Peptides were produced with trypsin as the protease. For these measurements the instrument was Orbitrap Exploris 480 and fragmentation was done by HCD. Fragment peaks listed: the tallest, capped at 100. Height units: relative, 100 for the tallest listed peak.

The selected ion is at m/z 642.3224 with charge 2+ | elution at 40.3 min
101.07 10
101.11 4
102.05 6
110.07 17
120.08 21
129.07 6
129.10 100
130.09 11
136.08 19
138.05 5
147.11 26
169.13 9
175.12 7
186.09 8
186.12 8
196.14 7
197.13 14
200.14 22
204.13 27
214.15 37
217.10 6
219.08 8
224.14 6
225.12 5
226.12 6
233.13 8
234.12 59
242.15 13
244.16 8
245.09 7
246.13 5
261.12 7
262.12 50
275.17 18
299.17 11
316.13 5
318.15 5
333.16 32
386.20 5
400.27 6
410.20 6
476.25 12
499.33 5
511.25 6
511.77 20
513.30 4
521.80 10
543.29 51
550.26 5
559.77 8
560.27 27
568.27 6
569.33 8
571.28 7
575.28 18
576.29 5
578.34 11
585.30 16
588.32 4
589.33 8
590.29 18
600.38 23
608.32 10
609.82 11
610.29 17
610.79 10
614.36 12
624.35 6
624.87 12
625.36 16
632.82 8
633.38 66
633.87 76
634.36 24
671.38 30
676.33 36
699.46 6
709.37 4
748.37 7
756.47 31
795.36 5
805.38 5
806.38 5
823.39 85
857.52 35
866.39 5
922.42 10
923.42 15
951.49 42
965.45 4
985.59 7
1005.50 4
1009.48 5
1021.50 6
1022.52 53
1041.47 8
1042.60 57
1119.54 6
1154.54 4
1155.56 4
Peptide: NFAKFTGNEAGK [high, 99%]
Mods: none
Monoisotopic mass: 1282.6306 Da
Precursor error: -0.3 ppm
Bond coverage: 9 of 11
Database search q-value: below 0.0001
Precursor neutral mass: 1282.630 Da
Fragment assignments: immonium K (101.11); immonium E (102.05); immonium F (120.08); y1-H2O (129.10); y1-NH3 (130.09); y1 (147.11); y2-H2O (186.12); y2 (204.13); a2 (234.12); b2-NH3 (245.09); b2 (262.12); y3 (275.17); b3-NH3 (316.13); b3 (333.16); y4-H2O (386.20); y9++ (476.25); y10++ (511.77); y6 (575.28); y11-H2O++ (576.29); y11++ (585.30); b5 (608.32); y7 (676.33); b6 (709.37); b7-H2O (748.37); y8-H2O (805.38); y8 (823.39); y9 (951.49); y10-NH3 (1005.50); b9 (1009.48); y10 (1022.52)
Likely also present: QIGQTGVTVRPK [z=2] - b2 (242.15); y2 (244.16); b3 (299.17); y3 (400.27); y4 (499.33); y5 (600.38); y6 (699.46); y7 (756.47); y8 (857.52); y10 (1042.60)